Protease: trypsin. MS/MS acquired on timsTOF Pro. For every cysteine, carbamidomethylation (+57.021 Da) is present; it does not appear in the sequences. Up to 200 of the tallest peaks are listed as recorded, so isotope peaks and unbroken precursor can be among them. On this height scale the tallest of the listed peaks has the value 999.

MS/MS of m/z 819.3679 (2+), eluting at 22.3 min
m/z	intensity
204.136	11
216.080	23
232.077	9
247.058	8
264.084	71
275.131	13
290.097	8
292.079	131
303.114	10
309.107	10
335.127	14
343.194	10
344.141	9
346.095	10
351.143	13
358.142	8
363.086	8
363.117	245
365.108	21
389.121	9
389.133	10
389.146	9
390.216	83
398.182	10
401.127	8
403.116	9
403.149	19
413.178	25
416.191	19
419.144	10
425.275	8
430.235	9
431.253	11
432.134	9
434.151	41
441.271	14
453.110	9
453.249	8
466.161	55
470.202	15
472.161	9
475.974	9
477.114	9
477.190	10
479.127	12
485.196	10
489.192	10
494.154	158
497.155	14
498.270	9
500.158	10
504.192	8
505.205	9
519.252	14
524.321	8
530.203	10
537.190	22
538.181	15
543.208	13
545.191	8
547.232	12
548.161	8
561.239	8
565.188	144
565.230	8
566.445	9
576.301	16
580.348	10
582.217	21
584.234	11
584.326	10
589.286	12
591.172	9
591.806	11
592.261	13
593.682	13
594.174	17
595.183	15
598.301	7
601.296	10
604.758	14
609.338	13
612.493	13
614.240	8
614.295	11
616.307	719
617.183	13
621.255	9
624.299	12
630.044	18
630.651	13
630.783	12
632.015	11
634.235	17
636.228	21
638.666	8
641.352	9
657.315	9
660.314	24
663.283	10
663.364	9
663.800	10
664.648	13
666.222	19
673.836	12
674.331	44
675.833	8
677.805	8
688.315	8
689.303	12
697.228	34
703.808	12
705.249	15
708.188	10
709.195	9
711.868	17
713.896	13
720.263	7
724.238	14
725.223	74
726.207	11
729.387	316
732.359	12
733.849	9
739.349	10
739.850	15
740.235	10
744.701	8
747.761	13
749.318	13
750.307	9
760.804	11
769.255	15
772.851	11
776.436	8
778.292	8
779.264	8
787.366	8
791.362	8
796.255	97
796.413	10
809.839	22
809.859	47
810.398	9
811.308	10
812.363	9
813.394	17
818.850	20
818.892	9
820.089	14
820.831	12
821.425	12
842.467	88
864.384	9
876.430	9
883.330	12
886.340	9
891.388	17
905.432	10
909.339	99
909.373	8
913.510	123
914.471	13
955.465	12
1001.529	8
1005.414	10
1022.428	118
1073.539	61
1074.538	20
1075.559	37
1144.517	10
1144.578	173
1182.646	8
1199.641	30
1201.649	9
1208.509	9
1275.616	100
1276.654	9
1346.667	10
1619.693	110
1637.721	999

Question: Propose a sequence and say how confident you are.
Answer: CMAMACAILPEWGK
Chance of being right: 99%
Other possibilities: none

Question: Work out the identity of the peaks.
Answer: 204.14 y2; 390.22 y3; 519.25 y4; 616.31 y5; 729.39 y6; 842.47 y7; 913.51 y8; 1073.54 y9; 1144.58 y10; 1275.62 y11; 1346.67 y12; 673.84 y12^2+; 739.35 y13^2+; 292.08 b2; 363.12 b3; 494.15 b4; 565.19 b5; 725.22 b6; 796.26 b7; 909.34 b8; 1022.43 b9; 598.30 y5-H2O; 264.08 a2; 335.13 a3; 466.16 a4; 697.23 a6; 1637.72 precursor; 413.18 internal PEW; 434.15 internal AMAC; 470.20 internal PEWG; 739.85 y13^2+ isotope; 1074.54 y9 isotope

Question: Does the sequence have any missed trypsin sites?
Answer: No, none.

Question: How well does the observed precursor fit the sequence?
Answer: Calculated m/z: 819.3690; error: -1.3 ppm.